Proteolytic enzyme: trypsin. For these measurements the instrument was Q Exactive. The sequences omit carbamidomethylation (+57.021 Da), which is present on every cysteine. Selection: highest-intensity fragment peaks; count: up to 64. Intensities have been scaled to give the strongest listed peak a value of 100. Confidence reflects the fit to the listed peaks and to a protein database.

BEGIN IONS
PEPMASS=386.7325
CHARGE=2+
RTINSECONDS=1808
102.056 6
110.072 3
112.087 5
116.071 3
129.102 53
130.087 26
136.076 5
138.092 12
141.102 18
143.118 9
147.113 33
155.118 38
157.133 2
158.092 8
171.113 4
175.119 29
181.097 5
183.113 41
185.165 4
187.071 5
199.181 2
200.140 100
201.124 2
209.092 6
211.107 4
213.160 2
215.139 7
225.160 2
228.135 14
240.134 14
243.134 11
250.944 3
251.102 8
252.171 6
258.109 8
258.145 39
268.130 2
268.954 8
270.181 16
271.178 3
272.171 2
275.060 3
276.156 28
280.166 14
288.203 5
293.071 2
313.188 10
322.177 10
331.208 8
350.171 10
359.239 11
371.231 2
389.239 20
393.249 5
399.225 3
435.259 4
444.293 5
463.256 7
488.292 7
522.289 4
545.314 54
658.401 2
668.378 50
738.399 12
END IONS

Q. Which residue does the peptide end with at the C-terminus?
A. Lysine, i.e. K.

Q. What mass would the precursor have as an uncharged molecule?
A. Evaluating 2 × (m/z − 1.00728) gives 771.450 Da.

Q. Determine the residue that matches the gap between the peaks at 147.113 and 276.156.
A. It works out to 129.043, which fits glutamate (E) (residue mass 129.043).

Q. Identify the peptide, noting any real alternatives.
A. NLGVIEK, probability 99%

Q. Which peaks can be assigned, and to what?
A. E immonium at 102.056 | y1-H2O at 129.102 | y1-NH3 at 130.087 | y1 at 147.113 | a2 at 200.140 | b2-NH3 at 211.107 | b2 at 228.135 | y2-H2O at 258.145 | b3-NH3 at 268.130 | int. LGV at 270.181 | y2 at 276.156 | y3-H2O at 371.231 | y3 at 389.239 | int. GVIE at 399.225

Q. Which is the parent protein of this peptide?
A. Aminohydrolase SsnA (ssnA, A0A0B7GW06, Treponema phagedenis), residues 360 to 366.

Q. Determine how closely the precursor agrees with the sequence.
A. The computed m/z is 386.7318; the error is therefore +1.8 ppm.